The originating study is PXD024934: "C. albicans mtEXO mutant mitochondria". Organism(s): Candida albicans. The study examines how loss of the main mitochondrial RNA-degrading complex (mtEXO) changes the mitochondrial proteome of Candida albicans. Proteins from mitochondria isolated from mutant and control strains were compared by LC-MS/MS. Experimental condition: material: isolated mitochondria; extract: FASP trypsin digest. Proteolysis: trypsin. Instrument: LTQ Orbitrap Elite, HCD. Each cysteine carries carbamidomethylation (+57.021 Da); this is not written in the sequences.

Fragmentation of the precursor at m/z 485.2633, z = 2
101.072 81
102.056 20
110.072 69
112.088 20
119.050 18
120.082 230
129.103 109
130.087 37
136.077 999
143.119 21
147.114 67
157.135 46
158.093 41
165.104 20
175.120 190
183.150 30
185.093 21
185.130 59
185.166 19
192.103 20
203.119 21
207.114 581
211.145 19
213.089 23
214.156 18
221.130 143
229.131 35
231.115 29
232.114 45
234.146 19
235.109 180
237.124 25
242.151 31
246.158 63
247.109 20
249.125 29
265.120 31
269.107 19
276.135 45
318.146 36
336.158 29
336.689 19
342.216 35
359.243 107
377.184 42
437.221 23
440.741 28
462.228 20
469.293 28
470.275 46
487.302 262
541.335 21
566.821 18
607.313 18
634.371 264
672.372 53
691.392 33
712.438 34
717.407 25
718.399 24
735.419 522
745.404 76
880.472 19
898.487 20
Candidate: AYTFQLAR
Confidence: firm, 99%
Elemental formula: C45H68N12O12
Calculated mass: 968.5080 Da
Explained intensity: 83%
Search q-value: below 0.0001
From protein: Serine/threonine/tyrosine protein kinase (CAALFM_C602190CA, Q59S81)
Protein's organism: Candida albicans
Observed mass: 968.512 Da
Order not shown by the fragments: none
Peak identities: 175.120 [y1]; 246.158 [y2]; 359.243 [y3]; 487.302 [y4]; 634.371 [y5]; 735.419 [y6]; 898.487 [y7]; 235.109 [b2]; 336.158 [b3]; 158.093 [y1-NH3]; 229.131 [y2-NH3]; 342.216 [y3-NH3]; 469.293 [y4-H2O]; 470.275 [y4-NH3]; 717.407 [y6-H2O]; 718.399 [y6-NH3]; 880.472 [y7-H2O]; 440.741 [y7-H2O^2]; 318.146 [b3-H2O]; 207.114 [a2]; 157.135 [int LA-CO]; 185.130 [int LA]; 214.156 [int QL-CO]; 221.130 [int TF-CO]; 231.115 [int TF-H2O]; 237.124 [int YT-CO]; 242.151 [int QL]; 247.109 [int YT-H2O]; 249.125 [int TF]; 265.120 [int YT]; 276.135 [int FQ]; 377.184 [int TFQ]; 101.072 [imm(Q)]; 112.088 [imm(R-NH3)]; 120.082 [imm(F)]; 136.077 [imm(Y)]